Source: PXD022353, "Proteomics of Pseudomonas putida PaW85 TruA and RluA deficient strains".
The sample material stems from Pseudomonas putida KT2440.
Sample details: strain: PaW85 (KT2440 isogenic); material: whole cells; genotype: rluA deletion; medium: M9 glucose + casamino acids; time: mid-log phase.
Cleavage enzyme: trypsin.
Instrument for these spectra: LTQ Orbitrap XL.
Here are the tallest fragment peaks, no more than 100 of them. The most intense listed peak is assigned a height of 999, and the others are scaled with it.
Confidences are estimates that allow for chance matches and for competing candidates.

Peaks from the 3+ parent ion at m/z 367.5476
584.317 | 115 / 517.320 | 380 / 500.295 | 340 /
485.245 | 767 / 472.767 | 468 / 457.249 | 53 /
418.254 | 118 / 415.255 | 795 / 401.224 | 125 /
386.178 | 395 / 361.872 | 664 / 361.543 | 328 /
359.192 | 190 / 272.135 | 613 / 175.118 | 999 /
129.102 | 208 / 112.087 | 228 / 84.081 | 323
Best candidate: RN(+0.98)NVVVSRR
Posterior probability: 99%
Not ruled out: nothing close
Modifications: deamidation on N2
Chemical formula: C44H81N19O14
Precursor error: -0.1 ppm
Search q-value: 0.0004
Order not shown by the fragments: S7-R8
Assigned peaks:
| m/z | ion |
|---|---|
| 112.087 | immonium R-NH3 |
| 175.118 | y1+ |
| 272.135 | b2+ |
| 361.543 | precursor-H2O+++ |
| 361.872 | precursor-NH3+++ |
| 386.178 | b3+ |
| 401.224 | y3-NH3+ |
| 415.255 | y7++ |
| 418.254 | y3+ |
| 457.249 | a4+ |
| 472.767 | y8++ |
| 485.245 | b4+ |
| 500.295 | y4-NH3+ |
| 517.320 | y4+ |
| 584.317 | b5+ |